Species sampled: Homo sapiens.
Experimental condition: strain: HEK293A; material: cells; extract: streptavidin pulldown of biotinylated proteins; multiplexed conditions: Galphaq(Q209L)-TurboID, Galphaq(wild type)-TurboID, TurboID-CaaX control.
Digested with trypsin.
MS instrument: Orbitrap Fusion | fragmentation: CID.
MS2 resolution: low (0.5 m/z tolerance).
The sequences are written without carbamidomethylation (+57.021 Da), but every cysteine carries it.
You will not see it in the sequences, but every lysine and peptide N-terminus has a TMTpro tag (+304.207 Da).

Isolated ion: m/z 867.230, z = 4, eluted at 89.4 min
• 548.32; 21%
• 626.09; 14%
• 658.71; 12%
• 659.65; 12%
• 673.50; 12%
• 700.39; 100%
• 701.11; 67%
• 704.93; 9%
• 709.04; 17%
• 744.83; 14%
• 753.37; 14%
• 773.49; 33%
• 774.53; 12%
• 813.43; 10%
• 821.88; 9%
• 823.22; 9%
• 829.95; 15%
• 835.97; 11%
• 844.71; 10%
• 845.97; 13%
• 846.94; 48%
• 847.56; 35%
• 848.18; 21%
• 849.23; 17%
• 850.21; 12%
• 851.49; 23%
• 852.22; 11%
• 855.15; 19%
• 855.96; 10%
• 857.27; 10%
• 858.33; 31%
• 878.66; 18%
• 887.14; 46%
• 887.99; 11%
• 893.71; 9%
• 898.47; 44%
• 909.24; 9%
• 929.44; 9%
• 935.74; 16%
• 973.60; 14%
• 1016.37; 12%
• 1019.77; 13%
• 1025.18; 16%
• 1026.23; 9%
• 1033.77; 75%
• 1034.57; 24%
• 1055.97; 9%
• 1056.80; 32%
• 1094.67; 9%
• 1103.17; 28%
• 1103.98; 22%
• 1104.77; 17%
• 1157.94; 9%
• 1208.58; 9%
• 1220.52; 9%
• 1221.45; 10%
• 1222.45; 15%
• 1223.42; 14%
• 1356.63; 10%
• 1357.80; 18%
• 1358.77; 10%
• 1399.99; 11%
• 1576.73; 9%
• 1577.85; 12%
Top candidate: DAPAESVAYHAQNNPPVPPKPQPK as its M+1 isotope
ID confidence: leaning
Also possible: DAPAESVAYHAQNN[Deamidated]PPVPPKPQPK [doubtful]
Protein match: Activity-dependent neuroprotector homeobox protein (ADNP, Q9H2P0) | Position in protein: 573-596 | Precursor neutral mass: 3464.891 Da (M+1 peak)
Peak identities, assuming the first: 548.32 (y2), 673.50 (b10^2), 700.39 (y7^2), 709.04 (b11^2), 753.37 (y15^3), 773.49 (y4), 774.53 (y4 iso1), 829.95 (b13^2), 846.94 (y10^2), 887.14 (b14^2), 898.47 (b20^3), 935.74 (b15^2), 1033.77 (b17^2), 1208.58 (b9), 1399.99 (y7)